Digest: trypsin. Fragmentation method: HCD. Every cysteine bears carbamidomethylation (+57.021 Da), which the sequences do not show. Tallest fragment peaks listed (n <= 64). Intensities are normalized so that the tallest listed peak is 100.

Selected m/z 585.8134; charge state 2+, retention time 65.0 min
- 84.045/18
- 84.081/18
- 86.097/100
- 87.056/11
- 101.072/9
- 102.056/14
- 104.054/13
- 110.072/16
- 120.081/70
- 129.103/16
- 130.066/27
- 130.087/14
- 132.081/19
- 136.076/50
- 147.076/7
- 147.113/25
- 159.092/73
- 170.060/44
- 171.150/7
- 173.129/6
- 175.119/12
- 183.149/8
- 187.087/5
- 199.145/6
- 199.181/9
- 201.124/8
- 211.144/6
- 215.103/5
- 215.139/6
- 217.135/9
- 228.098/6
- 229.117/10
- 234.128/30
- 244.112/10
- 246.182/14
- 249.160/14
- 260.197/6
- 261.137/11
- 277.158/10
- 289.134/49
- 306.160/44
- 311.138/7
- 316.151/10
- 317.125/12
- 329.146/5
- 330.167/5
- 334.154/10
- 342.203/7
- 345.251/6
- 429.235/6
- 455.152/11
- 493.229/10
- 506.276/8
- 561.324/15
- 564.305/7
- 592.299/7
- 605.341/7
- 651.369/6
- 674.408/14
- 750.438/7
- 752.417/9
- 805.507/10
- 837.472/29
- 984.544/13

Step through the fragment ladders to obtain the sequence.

Precursor: m/z 585.8134; charge: 2+; neutral mass: 1169.612 Da.

Here is the y series, read from the C-terminus and starting from water plus a proton (19.018):
y1 147.113: +128.095 = K
y2 246.182: +99.069 = V
y3 345.251: +99.069 = V
y5 561.324: +216.073 = a gap, perhaps D + T, or E + S
y6 674.408: +113.084 = L/I
y7 837.472: +163.064 = Y
y8 984.544: +147.072 = F
Gap between the last y ion and the whole peptide (MH+): 186.08 = W

Putting the steps together: WFYL[216.073 Da]VVK. This is not a full sequence. Leu and Ile weigh the same, so both are written L.

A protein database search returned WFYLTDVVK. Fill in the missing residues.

216.073 = TD (calculated 216.075)
Total: 1169.612 Da calculated, 1169.612 Da from the precursor.

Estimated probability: 0.99
Marked peaks:
L/I immonium	86.097
W immonium	159.092
F immonium	120.081
Y immonium	136.076
a2	306.160
y7	837.472
y1	147.113
K-NH3 immonium	84.081
y1-H2O	129.103
y5	561.324
y1-NH3	130.087
y6	674.408
y2	246.182
internal YL-CO	249.160
y8	984.544
b2	334.154
internal YLTD	493.229
internal TDV	316.151
internal YL	277.158
b4-H2O	592.299
internal FY	311.138
internal VV-CO	171.150
internal LTDV	429.235
y3	345.251
internal LT	215.139
internal VV	199.145
internal LTD	330.167
internal DV	215.103